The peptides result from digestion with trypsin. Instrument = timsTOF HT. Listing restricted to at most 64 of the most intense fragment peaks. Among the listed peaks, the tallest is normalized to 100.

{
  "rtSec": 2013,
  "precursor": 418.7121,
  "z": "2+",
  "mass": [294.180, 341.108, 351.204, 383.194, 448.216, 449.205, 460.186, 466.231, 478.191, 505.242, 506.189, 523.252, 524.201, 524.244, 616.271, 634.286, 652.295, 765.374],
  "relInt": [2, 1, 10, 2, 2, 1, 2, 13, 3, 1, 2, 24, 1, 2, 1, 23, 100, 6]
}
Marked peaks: 294.180 [y2 +FK], 351.204 [y3 +G], 466.231 [y4 +N[Deamidated]], 523.252 [y5 +G], 652.295 [y6 +E], 765.374 [y7 +I], 383.194 [y7++], 449.205 [y4-NH3], 634.286 [y6-H2O]
Candidates, best first:
#1 AIEGN[Deamidated]GFK (0.99)
Chemical formula: C37H57N9O13
Calculated monoisotopic mass: 835.4076 Da
Precursor mass error: +2.5 ppm
Intensity explained: 92%
Residues the ladder does not order: F7-K8